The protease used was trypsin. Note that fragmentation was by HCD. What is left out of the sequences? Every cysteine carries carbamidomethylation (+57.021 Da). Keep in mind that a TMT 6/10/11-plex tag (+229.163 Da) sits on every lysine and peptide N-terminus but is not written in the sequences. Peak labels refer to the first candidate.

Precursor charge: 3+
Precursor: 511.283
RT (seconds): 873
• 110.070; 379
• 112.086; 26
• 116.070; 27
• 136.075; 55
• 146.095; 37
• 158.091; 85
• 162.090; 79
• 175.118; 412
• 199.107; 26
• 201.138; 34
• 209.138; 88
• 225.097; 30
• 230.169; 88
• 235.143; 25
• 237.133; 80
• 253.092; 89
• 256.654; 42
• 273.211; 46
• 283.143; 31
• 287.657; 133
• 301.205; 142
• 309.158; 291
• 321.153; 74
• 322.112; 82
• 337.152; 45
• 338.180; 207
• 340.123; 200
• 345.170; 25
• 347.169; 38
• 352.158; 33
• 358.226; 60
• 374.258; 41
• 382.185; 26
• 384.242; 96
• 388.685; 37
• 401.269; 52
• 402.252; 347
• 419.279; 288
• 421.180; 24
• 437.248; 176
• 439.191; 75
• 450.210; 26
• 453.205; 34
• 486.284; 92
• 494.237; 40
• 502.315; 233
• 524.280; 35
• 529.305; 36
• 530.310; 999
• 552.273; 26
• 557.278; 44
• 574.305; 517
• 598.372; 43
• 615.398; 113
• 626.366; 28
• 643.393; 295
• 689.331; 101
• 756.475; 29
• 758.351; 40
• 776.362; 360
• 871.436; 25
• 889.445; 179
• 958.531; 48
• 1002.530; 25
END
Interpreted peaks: [(175.118, "y1 +R"), (338.180, "y2 +Y"), (437.248, "y3 +V"), (574.305, "y4 +H"), (287.657, "y4^2"), (689.331, "y5 +D"), (345.170, "y5^2"), (776.362, "y6 +S"), (388.685, "y6^2"), (889.445, "y7 +L"), (1002.530, "y8 +I"), (301.205, "b1 +A"), (402.252, "b2 +T"), (530.310, "b3 +Q"), (643.393, "b4 +I"), (756.475, "b5 +L"), (958.531, "b7 +SD"), (158.091, "y1-NH3"), (321.153, "y2-NH3"), (557.278, "y4-NH3"), (758.351, "y6-H2O"), (871.436, "y7-H2O"), (384.242, "b2-H2O"), (626.366, "b4-NH3"), (273.211, "a1"), (374.258, "a2"), (502.315, "a3"), (615.398, "a4"), (209.138, "int. HV-CO"), (225.097, "int. DH-CO"), (237.133, "int. HV"), (253.092, "int. DH"), (322.112, "int. SDH-H2O"), (340.123, "int. SDH"), (352.158, "int. DHV"), (439.191, "int. SDHV"), (453.205, "int. LSDH"), (110.070, "immonium H"), (112.086, "immonium R-NH3"), (136.075, "immonium Y"), (230.169, "intact tag")]
Candidates:
1) ATQILSDHVYR | 99%
Modifications: only the fixed ones | Theoretical neutral mass: 1530.8357 Da | Explained intensity: 81% | Neutral mass: 1530.827 Da | Residues whose order the peaks leave open: none